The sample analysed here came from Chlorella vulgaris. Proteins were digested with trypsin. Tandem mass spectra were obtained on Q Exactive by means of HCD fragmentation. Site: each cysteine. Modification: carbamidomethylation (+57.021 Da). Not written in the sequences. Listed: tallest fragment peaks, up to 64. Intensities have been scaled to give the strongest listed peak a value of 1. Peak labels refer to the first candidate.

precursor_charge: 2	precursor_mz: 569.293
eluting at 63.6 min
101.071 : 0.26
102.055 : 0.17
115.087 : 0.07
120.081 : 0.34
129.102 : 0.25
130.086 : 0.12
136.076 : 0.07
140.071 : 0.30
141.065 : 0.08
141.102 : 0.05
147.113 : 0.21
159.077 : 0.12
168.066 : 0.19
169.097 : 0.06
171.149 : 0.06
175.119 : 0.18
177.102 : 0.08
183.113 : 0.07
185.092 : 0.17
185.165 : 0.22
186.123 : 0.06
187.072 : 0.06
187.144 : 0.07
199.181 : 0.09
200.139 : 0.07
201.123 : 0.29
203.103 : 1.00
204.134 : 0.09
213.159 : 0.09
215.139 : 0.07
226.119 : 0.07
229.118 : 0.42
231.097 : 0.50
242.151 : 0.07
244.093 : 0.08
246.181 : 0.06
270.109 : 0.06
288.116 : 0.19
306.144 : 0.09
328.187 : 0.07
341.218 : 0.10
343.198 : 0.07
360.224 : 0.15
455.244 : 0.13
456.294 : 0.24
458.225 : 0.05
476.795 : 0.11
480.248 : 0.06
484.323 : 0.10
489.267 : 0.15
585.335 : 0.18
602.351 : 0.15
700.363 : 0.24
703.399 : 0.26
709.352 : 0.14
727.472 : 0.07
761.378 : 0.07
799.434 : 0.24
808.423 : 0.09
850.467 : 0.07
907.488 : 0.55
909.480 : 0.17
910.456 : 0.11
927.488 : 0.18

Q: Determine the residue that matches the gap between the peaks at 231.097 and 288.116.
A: The distance between the peaks is 57.019, which fits the residue mass of glycine (G), 57.021.

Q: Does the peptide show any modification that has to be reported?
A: No.

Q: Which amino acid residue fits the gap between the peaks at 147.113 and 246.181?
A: Peak-to-peak difference 99.068; matches valine (V), residue mass 99.068.

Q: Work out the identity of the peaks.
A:
203.10 → a2
907.49 → y8
231.10 → b2
120.08 → immonium F
703.40 → y6
129.10 → y1-H2O
147.11 → y1
288.12 → b3
102.06 → immonium E
360.22 → y3
489.27 → y4
602.35 → y5
130.09 → y1-NH3
306.14 → int. GFT
343.20 → y3-NH3
850.47 → y7
246.18 → y2
270.11 → b3-H2O
458.23 → int. TLEN

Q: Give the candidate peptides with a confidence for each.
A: TEGFTLENVK (very strong, 99%)

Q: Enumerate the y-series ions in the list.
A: y1, y2, y3, y4, y5, y6, y7 and y8.